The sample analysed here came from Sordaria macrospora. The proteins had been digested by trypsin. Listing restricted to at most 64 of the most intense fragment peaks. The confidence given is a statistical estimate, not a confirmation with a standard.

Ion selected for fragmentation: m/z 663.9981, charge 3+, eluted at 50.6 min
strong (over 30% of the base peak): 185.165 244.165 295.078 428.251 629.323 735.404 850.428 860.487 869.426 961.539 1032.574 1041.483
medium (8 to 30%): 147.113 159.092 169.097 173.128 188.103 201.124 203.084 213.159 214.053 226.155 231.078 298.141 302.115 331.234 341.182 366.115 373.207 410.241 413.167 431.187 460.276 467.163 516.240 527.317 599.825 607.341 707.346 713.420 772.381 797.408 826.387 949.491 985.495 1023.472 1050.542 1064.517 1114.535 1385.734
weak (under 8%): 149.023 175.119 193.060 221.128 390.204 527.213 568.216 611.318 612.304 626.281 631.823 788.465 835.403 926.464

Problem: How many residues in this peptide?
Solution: Its length is 19 residues.

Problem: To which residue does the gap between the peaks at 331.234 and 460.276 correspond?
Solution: The gap comes to 129.042. The residue that fits is glutamate (E), residue mass 129.043.

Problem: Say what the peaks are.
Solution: y1 = 147.113 | y3 = 331.234 | y4 = 460.276 | y5 = 607.341 | y7 = 735.404 | y8 = 850.428 | y9 = 949.491 | y10 = 1064.517 | b5 = 516.240 | b6 = 629.323 | b8 = 797.408 | b9 = 926.464 | b10 = 1041.483 | y2-17 = 201.124 | b6-18 = 611.318 | b6-17 = 612.304 | b8-18^2+ = 390.204 | b10-18 = 1023.472 | a2 = 188.103 | internal PAE = 298.141 | internal PAED = 413.167

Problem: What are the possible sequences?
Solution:
- NTGKDIPAEDVDGAFELAK: almost certain
Apparently also in the isolation window: M[Oxidation]M[Oxidation]ATFSVVPSPK, charge 2, m/z 663.83; its peaks: y2 = 244.165 | b2 = 295.078 | b3 = 366.115 | y4 = 428.251 | b4 = 467.163 | y5 = 527.317 | y7 = 713.420 | y8 = 860.487 | y9 = 961.539 | y10 = 1032.574